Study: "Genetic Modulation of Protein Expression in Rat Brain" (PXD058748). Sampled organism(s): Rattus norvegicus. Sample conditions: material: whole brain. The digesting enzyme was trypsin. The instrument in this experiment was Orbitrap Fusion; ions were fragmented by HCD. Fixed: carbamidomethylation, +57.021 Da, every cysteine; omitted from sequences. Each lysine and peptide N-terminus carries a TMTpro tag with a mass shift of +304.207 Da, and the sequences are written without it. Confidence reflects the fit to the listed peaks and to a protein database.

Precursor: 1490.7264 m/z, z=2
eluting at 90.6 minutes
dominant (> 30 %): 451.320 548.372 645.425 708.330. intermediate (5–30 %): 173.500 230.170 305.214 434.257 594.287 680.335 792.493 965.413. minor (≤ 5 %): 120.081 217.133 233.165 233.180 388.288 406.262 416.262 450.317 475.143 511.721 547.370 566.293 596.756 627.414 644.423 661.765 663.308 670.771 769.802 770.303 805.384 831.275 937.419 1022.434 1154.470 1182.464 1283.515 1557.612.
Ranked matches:
1) ECNPCGCTGSEVSSVFIFPPK, near certain
Modifications: only the fixed ones; Precursor error: -1.5 ppm; Share of listed intensity explained: 84%; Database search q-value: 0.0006; Neutral mass: 2979.438 Da; Order not shown by the fragments: G9-I17
Marked peaks: 645.425: y(3) | 451.320: y(1) | 548.372: y(2) | 708.330: b(3) | 792.493: y(4) | 434.257: b(1) | 305.214: whole tag | 594.287: b(2) | 965.413: b(5) | 680.335: a(3) | 1182.464: b(7) | 627.414: y(3)-H2O | 1022.434: b(6) | 406.262: a(1) | 120.081: imm. F | 475.143: int(PCGC) | 566.293: a(2) | 937.419: a(5) | 1283.515: b(8) | 805.384: b(4) | 1154.470: a(7)